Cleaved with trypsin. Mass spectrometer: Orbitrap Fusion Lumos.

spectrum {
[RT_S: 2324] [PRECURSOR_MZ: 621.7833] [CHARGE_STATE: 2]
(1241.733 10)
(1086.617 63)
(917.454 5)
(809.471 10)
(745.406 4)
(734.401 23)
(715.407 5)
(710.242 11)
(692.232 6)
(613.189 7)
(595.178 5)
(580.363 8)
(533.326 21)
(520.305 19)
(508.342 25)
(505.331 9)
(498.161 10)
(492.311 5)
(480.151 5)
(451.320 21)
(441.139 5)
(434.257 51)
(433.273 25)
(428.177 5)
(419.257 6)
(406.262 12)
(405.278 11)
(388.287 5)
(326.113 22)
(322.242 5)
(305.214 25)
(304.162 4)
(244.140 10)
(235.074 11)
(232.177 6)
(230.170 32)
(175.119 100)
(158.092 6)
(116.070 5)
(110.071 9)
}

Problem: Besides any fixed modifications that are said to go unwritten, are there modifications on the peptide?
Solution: Yes, it has a TMTpro tag on the N-terminus and trioxidation on C7.

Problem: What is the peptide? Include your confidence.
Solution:
* (tmtpro)-EVPDGDC(triox)R	90%

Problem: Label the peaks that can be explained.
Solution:
y1-NH3: 158.09
y1: 175.12
whole tag: 305.21
y2: 326.11
a1: 406.26
b1: 434.26
y3: 441.14
y4-H2O: 480.15
y4: 498.16
a2: 505.33
b2: 533.33
y5-H2O: 595.18
y5: 613.19
y6-H2O: 692.23
y6: 710.24
b4: 745.41
b6: 917.45

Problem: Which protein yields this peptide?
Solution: Fascin (Fscn1, Q61553), residues 83 to 90.

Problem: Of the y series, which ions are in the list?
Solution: y1, y2, y3, y4, y5 and y6.

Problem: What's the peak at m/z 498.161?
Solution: Ion y4 is the peak at m/z 498.161: the last 4 residues (GDCR), charge 1+.